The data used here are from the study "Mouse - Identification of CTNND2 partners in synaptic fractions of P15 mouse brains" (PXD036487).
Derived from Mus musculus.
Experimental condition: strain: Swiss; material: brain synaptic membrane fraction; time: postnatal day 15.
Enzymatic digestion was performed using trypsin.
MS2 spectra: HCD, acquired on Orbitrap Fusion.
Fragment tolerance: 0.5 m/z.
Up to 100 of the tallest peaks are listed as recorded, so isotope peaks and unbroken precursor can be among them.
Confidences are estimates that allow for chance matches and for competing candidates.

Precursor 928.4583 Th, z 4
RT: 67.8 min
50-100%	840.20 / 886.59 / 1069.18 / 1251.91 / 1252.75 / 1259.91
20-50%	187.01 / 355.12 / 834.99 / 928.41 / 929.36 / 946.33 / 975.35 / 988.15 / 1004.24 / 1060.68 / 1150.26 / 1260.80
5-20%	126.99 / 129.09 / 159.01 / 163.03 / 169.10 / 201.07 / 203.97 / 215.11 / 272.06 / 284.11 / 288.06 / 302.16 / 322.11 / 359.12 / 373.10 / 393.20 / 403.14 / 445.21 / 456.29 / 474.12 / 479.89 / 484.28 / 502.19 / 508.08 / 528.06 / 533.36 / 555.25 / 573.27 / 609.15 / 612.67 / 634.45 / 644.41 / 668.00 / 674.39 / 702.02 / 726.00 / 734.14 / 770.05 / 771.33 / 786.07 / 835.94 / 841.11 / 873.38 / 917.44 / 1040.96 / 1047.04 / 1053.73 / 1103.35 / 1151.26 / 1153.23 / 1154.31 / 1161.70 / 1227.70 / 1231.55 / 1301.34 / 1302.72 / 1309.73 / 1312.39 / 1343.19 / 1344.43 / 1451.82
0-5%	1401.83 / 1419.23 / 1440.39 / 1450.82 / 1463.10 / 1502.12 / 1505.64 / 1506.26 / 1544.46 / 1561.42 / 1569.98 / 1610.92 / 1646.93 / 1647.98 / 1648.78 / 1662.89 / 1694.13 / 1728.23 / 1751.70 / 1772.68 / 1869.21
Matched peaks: y5 = 533.36; y6 = 634.45; y9 = 917.44; y10++ = 528.06; y14 = 1450.82; y14++ = 726.00; y16 = 1646.93; y19++ = 988.15; y21++ = 1103.35; y24++ = 1251.91; y24+++ = 834.99; y25++ = 1301.34; y29++ = 1505.64; y29+++ = 1004.24; y30++ = 1569.98; y30+++ = 1047.04; b2 = 215.11; b3 = 302.16; b4 = 373.10; b5 = 502.19; b6 = 573.27; y1-H2O = 129.09; b3-H2O = 284.11; b4-H2O = 355.12; b5-H2O = 484.28; b6-H2O = 555.25; b8-H2O = 771.33; a5 = 474.12; a7 = 674.39; a2 or b4++ = 187.01; y16 iso1 = 1647.98
Top candidate: DVSAEAESSSM[+15.9949]VPVTTEEAKPVPMPAHIAVTPSTTK
ID confidence: likely, 80%
Other candidates: DVSAEAESSSMVPVTTEEAKPVPM[+15.9949]PAHIAVTPSTTK - unlikely, 20%
The fragments leave the site open.